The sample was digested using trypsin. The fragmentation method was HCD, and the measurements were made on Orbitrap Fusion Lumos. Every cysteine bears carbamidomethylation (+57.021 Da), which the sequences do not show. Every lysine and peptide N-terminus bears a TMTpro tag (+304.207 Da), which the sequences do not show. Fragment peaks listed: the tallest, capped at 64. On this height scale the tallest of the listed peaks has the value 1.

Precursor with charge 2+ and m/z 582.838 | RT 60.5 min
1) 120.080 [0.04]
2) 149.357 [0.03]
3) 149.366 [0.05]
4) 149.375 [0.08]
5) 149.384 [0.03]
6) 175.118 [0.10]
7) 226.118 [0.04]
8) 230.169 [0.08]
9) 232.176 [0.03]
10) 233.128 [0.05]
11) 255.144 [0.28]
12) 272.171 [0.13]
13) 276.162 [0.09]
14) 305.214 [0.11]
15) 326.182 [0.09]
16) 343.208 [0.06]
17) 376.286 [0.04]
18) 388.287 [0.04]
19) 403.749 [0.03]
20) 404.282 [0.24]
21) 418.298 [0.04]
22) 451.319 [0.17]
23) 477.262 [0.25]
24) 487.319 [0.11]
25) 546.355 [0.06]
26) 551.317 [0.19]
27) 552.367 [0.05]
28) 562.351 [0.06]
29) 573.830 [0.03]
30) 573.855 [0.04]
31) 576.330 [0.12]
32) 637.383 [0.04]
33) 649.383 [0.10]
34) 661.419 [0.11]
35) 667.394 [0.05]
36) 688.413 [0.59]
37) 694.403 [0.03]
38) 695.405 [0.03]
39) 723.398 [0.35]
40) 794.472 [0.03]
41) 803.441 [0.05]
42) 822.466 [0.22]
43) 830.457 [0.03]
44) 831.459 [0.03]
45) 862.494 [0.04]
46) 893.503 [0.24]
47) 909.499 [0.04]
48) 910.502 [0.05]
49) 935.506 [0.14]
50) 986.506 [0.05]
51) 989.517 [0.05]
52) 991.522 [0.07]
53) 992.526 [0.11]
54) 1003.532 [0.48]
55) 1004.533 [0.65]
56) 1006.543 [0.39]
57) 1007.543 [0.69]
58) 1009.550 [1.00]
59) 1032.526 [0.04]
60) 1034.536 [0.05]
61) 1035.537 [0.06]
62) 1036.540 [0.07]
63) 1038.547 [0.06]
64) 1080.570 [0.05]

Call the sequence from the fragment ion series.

A neutral mass of 1163.661 Da follows from the precursor at m/z 582.838 with charge 2+.

y ions: C-terminus first, starting mass water plus a proton (19.018):
y1 175.118: +156.100 = R
y2 272.171: +97.053 = P
y3 343.208: +71.037 = A
y ion 688.413: +345.205 = an open gap
y ion 803.441: +115.028 = D
Remaining mass between the last y ion and MH+: 361.23 = G with the terminal +304.21

The b series goes from the N-terminus, and its starting value is a proton (1.007):
b2 477.262: +476.255 = a gap that could be D + G, after taking off the terminal +304.21
b3 576.330: +99.068 = V
b4 723.398: +147.068 = F
b5 822.466: +99.068 = V
b6 893.503: +71.037 = A
(MH+ - H2O) less the final b ion: 253.16 = a gap that could be P + R

We match the spectrum to GDVFVAPR, calculated mass 1163.662 Da.

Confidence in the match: almost certain, 99%
Ion assignments:
  175.118 y1
  272.171 y2
  343.208 y3
  688.413 y6
  803.441 y7
  477.262 b2
  576.330 b3
  723.398 b4
  822.466 b5
  893.503 b6
  255.144 y2-NH3
  326.182 y3-NH3
  695.405 a4
  794.472 a5
  573.830 parent-H2O++
  120.080 imm(F)
  305.214 whole tag